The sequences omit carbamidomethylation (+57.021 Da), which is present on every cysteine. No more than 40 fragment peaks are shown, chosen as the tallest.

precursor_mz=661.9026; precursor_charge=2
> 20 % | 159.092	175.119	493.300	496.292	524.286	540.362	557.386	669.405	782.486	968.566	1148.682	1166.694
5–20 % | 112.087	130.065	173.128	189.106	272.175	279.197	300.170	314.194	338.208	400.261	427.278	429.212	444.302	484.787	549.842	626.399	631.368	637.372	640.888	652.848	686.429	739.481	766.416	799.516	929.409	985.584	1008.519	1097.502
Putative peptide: (-17.03)-QLLWLELLRR
Match probability: 0.99
Modifications: cyclisation to pyroglutamate on the N-terminus
Elemental formula: C63H103N17O14
Error: +2.7 ppm
Source protein: Proline dehydrogenase 1, mitochondrial (PRODH, O43272)
Residues: 580-589
Residues the ladder does not order: Q1-L2, L8-R9
Interpreted peaks:
imm. R-NH3 112.087
imm. W 159.092
y1 175.119
int. LW-CO 272.175
int. LW 300.170
y2-NH3 314.194
b3 338.208
y6 2+ 400.261
y3-NH3 427.278
int. WLE 429.212
y3 444.302
y7-NH3 2+ 484.787
y7 2+ 493.300
a4 496.292
b4 524.286
y4-NH3 540.362
y8 2+ 549.842
y4 557.386
b5 637.372
y5-NH3 669.405
y5 686.429
b6 766.416
y6-NH3 782.486
y6 799.516
y7-NH3 968.566
y7 985.584
b9 1148.682

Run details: The sample was sourced from Homo sapiens. The peptides come from proteins digested with trypsin. Peptides were fragmented with HCD.